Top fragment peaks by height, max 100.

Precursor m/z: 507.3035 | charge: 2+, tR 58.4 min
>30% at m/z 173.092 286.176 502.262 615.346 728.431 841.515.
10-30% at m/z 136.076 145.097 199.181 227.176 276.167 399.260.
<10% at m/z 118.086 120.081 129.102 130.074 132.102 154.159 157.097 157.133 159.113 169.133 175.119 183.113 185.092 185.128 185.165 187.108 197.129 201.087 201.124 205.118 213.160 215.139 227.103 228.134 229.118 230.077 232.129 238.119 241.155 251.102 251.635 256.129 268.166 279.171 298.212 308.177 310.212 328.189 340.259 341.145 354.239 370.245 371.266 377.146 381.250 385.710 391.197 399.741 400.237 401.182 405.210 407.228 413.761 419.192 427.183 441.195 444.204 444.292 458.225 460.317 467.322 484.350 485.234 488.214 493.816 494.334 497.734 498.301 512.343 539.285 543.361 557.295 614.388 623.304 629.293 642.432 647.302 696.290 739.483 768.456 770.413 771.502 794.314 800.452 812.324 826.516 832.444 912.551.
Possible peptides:
* TALLLPETR - very strong
PTMs: none; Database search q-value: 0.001; Observed mass: 1012.592 Da; Order not fixed by the main ion series: none
Marked peaks: {"502.262": "y4+", "728.431": "y6+", "615.346": "y5+", "841.515": "y7+", "286.176": "b3+", "173.092": "b2+", "145.097": "a2+", "276.167": "y2+", "227.176": "internal LL", "399.260": "b4+", "199.181": "internal LL-CO", "381.250": "b4-H2O+", "485.234": "y4-NH3+", "308.177": "y5++", "371.266": "a4+", "268.166": "b3-H2O+", "251.635": "y4++", "175.119": "y1+", "298.212": "internal ALL", "484.350": "a5+", "512.343": "b5+", "912.551": "y8+", "340.259": "internal LLL", "185.128": "internal AL", "227.103": "internal PE", "494.334": "b5-H2O+", "157.133": "internal AL-CO", "405.210": "y3+", "498.301": "prec-H2O++"}

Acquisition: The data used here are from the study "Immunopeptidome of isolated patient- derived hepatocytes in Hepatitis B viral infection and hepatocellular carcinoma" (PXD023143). The sample was taken from Homo sapiens. Recorded for this sample: extract: HLA-I bound peptides (immunoprecipitation). The experiment did not involve protease digestion of the sample. Acquisition details: instrument Orbitrap Fusion Lumos, fragmentation HCD.